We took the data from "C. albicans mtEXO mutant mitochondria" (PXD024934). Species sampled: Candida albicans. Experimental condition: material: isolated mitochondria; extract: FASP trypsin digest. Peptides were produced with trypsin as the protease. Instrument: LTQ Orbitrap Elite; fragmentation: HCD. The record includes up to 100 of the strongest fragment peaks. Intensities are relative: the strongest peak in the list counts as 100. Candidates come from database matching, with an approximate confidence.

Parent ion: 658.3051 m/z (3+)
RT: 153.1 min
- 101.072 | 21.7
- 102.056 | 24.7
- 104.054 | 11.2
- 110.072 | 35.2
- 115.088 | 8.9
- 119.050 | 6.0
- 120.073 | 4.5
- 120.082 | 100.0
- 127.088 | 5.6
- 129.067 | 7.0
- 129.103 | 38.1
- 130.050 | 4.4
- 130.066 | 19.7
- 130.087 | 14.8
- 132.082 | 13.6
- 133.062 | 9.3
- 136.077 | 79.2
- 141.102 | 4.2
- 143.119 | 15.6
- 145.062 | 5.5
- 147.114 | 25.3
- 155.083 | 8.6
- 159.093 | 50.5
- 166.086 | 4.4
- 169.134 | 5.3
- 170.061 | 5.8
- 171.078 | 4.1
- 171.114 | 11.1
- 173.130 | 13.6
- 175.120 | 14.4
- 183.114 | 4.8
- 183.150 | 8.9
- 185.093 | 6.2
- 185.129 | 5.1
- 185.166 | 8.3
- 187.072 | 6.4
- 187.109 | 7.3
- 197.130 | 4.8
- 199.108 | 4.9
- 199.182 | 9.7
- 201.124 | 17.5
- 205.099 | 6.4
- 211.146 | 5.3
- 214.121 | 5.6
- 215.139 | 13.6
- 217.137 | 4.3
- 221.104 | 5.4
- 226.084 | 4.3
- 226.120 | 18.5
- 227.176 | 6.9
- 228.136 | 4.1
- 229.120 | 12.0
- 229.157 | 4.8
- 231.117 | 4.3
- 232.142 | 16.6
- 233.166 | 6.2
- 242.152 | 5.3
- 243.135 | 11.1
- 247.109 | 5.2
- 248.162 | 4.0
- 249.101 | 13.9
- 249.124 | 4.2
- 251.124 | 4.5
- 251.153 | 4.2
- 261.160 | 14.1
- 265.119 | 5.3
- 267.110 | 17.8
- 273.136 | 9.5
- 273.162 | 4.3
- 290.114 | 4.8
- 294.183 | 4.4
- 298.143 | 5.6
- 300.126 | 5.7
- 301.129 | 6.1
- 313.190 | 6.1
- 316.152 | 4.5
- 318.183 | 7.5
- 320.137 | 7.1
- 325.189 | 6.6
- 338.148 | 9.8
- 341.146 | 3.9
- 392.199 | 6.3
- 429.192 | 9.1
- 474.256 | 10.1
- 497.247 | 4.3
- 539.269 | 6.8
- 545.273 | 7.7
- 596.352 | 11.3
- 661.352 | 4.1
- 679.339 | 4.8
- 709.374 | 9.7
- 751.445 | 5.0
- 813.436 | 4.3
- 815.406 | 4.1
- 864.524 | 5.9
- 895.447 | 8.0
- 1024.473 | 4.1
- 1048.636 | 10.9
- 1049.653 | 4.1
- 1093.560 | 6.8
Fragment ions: y(1) = 147.114 | y(2) = 261.160 | y(3) = 392.199 | y(4) = 539.269 | y(6) = 709.374 | y(7) = 895.447 | b(2) = 301.129 | b(3) = 429.192 | y(1)-H2O = 129.103 | y(1)-NH3 = 130.087 | a(2) = 273.136 | internal GLF = 318.183 | imm(Q) = 101.072 | imm(E) = 102.056 | imm(M) = 104.054 | imm(F) = 120.082 | imm(Y) = 136.077 | imm(W) = 159.093
Best match: NWQYEDLEWGLFMNK - very high, 99%
Mods: none
Theoretical neutral mass: 1971.8825 Da
Explained intensity: 41%
Protein match: Sphingolipid C9-methyltransferase (MTS1, Q5APD4)
Organism: Candida albicans
Measured neutral mass: 1971.893 Da